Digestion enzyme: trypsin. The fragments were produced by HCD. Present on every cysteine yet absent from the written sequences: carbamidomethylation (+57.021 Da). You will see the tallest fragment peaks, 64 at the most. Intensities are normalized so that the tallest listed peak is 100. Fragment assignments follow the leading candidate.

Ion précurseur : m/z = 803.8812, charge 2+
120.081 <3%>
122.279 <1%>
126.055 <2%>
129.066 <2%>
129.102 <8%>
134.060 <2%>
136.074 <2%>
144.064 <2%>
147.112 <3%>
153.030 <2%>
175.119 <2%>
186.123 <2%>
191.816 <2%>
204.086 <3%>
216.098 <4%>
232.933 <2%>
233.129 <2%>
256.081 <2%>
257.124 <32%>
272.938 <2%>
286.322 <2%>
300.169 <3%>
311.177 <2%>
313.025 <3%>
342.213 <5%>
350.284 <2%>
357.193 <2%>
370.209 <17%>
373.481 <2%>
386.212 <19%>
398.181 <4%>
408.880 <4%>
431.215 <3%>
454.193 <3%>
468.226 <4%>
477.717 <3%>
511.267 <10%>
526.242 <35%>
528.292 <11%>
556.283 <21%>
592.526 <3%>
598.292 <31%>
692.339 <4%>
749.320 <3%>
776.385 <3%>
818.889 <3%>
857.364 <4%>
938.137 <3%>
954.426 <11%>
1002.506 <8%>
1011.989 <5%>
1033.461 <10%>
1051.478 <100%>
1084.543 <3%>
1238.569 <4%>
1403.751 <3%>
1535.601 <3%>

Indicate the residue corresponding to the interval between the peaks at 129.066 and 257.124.
They sit 128.058 apart, and that matches glutamine (Q) (residue mass 128.059).

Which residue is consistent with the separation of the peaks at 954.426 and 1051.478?
The step is 97.052; proline (P) has residue mass 97.053 and matches it.

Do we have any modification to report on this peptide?
No, none.

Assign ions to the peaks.
y1 (175.12) | y4 (386.21) | y6 (598.29) | y10 (954.43) | y10^2 (477.72) | y11 (1051.48) | y11^2 (526.24) | b2 (129.07) | b3 (257.12) | b4 (370.21) | b5 (556.28) | y11-H2O (1033.46) | a4 (342.21) | a5 (528.29) | internal LW (300.17) | internal PPGSD (454.19)

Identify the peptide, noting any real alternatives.
  GAQLWPPGSDPDGGPR (high)

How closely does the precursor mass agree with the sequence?
By calculation the m/z is 803.8841, which means an error of -3.6 ppm.

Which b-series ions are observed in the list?
b2, b3, b4 and b5.